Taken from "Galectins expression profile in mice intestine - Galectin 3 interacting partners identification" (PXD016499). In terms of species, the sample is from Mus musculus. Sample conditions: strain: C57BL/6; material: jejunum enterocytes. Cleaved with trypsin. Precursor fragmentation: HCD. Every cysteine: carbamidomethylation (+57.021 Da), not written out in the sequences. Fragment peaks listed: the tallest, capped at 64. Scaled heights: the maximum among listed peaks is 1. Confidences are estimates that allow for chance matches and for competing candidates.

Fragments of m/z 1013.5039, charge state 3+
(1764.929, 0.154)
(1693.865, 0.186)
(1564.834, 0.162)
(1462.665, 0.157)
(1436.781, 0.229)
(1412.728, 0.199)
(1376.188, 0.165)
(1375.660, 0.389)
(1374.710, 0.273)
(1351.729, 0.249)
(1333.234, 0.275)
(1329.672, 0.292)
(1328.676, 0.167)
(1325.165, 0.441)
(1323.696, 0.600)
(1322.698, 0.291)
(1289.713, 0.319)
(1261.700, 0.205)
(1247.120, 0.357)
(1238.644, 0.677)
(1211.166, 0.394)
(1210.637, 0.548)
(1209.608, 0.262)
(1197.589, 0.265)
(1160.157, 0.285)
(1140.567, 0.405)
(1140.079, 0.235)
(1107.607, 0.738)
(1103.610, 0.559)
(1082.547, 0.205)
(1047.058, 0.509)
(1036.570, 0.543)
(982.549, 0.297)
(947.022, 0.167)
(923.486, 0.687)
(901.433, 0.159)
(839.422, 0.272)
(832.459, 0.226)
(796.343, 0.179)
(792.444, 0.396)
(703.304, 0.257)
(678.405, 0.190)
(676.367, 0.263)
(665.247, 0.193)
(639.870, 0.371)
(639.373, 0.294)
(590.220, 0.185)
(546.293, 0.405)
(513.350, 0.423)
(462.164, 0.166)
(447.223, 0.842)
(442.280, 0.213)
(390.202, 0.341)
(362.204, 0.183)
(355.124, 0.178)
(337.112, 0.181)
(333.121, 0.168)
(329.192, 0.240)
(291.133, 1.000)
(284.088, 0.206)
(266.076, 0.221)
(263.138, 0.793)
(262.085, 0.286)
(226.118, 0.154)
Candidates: {"[Delta:H(2)C(2)]-TYVGVVDGEKEGDSPQLMAIMNHVLGPR": "75%"}
Fragment ions:
226.118,internal PQ
263.138,a2
291.133,b2
329.192,y3
362.204,a3
390.202,b3
442.280,y4
447.223,b4
546.293,b5
676.367,y12++
678.405,y6
792.444,y7
923.486,y8
1036.570,y9
1107.607,y10
1140.079,y21++
1197.589,y22++
1238.644,y11
1247.120,y23++
1325.165,y25++
1351.729,y12
1374.710,y26++
1462.665,b14